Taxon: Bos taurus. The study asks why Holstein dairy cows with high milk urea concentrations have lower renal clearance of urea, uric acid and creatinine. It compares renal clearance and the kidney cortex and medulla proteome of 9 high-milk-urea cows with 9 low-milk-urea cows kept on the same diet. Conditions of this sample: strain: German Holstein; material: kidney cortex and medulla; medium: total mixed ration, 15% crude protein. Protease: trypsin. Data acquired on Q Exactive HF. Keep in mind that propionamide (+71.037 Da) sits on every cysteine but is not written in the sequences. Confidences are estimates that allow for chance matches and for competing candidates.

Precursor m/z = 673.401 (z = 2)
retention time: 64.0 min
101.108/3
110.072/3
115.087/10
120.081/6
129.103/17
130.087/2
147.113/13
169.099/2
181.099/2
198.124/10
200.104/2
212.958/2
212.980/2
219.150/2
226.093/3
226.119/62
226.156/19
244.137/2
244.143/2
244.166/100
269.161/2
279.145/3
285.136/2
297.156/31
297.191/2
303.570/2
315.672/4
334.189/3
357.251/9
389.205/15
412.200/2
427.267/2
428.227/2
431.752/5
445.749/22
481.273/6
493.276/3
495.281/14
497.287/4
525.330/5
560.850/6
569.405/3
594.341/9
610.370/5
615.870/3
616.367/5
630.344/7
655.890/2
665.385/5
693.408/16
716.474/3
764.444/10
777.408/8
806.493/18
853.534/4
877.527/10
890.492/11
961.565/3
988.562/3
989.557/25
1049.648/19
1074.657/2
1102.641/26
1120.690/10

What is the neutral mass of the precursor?
1344.787 Da, i.e. (m/z − 1.00728) × 2.

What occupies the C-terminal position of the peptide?
K = lysine.

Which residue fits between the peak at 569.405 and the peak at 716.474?
Subtraction gives 147.069, which matches the residue mass of phenylalanine (F) (147.068).

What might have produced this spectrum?
PQAPVHFLVIPK (confidence 99%)

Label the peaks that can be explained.
m/z 244.166: y2
m/z 226.119: b2
m/z 297.156: b3
m/z 1102.641: b10
m/z 989.557: b9
m/z 445.749: b8^2+
m/z 1049.648: y9
m/z 226.156: y2-H2O
m/z 129.103: y1-H2O
m/z 693.408: int(PVHFLV)
m/z 389.205: b7^2+
m/z 495.281: b9^2+
m/z 147.113: y1
m/z 890.492: b8
m/z 1120.690: y10
m/z 198.124: a2
m/z 357.251: y3
m/z 594.341: int(PVHFL)
m/z 777.408: b7
m/z 630.344: b6
m/z 560.850: y10^2+
m/z 120.081: immonium F
m/z 616.367: y11-NH3^2+
m/z 525.330: y9^2+
m/z 315.672: b6^2+
m/z 497.287: int(VHFL)
m/z 853.534: y7
m/z 334.189: int(PVH)
m/z 101.108: immonium K
m/z 716.474: y6
m/z 110.072: immonium H
m/z 961.565: a9
m/z 493.276: b5
m/z 279.145: b3-H2O
m/z 569.405: y5
m/z 427.267: y7^2+
m/z 269.161: a3
m/z 200.104: int(QA)
m/z 130.087: y1-NH3
m/z 285.136: int(HF)
m/z 169.099: int(AP)

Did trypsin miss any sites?
It has none.

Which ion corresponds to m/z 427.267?
Identity of m/z 427.267: y7^2+ - the last 7 residues (HFLVIPK), charge 2+.